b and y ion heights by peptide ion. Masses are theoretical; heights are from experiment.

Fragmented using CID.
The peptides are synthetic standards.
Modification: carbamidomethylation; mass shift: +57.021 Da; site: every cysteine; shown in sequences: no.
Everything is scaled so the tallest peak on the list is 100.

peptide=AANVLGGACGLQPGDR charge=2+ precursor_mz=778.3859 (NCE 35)
257.124(1) b3+
290.146(1) y2+
347.167(1) y3+
356.193(3) b4+
444.220(100) y4+
469.277(7) b5+
487.230(1) y9++
526.298(3) b6+
544.251(1) y11++
572.279(25) y5+
583.320(1) b7+
600.793(1) y12++
650.327(1) y13++
654.357(5) b8+
685.363(2) y6+
707.349(3) y14++
742.384(11) y7+
814.388(7) b9+
871.409(1) b10+
902.415(15) y8+
973.452(5) y9+
984.493(19) b11+
1030.474(12) y10+
1087.495(31) y11+
1112.552(84) b12+
1200.579(11) y12+
1209.604(1) b13+
1266.626(1) b14+
1299.647(1) y13+
1381.653(1) b15+
1484.727(1) y15+

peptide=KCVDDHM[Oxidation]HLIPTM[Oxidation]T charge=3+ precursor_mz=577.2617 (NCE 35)
252.118(1) b4++
267.101(4) y2+
289.133(1) b2+
309.631(1) b5++
368.149(1) y3+
378.161(2) b6++
388.201(1) b3+
451.678(2) b7++
465.201(39) y4+
488.236(2) y8++
503.228(8) b4+
520.208(5) b8++
556.765(26) y9++
576.750(1) b9++
578.285(1) y5+
614.278(6) y10++
618.255(4) b5+
633.292(100) b10++
671.792(1) y11++
681.818(3) b11++
691.370(2) y6+
721.326(1) y12++
732.342(24) b12++
755.314(2) b6+
801.341(10) y13++
805.860(36) b13++
828.428(1) y7+
902.349(1) b7+
975.464(1) y8+
1039.408(1) b8+
1112.523(1) y9+
1152.492(1) b9+
1227.550(1) y10+
1265.577(1) b10+
1342.577(1) y11+
1362.629(1) b11+
1441.645(1) y12+
1463.677(1) b12+

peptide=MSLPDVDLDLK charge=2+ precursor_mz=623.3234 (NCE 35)
219.080(3) b2+
260.197(3) y2+
302.171(1) y5++
332.164(8) b3+
375.224(1) y3+
409.219(1) y7++
429.217(1) b4+
457.745(11) y8++
488.308(2) y4+
514.287(31) y9++
544.244(1) b5+
557.803(1) y10++
603.335(3) y5+
643.312(1) b6+
702.403(2) y6+
758.339(1) b7+
817.430(2) y7+
871.423(1) b8+
914.483(100) y8+
986.450(4) b9+
1027.567(9) y9+
1099.534(1) b10+
1114.599(7) y10+

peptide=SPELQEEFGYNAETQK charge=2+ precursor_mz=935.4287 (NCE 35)
275.171(1) y2+
314.135(12) b3+
376.219(14) y3+
427.219(12) b4+
505.262(11) y4+
529.251(1) y9++
555.277(17) b5+
576.299(17) y5+
658.294(2) y11++
684.320(20) b6+
690.342(50) y6+
722.323(3) y12++
778.865(8) y13++
813.362(35) b7+
843.386(8) y14++
853.405(30) y7+
891.913(17) y15++
910.427(100) y8+
960.431(25) b8+
1017.452(9) b9+
1057.495(75) y9+
1180.516(25) b10+
1186.537(56) y10+
1294.559(8) b11+
1315.580(69) y11+
1365.596(11) b12+
1443.639(30) y12+
1494.638(18) b13+
1556.723(15) y13+
1595.686(4) b14+
1685.765(3) y14+
1723.745(6) b15+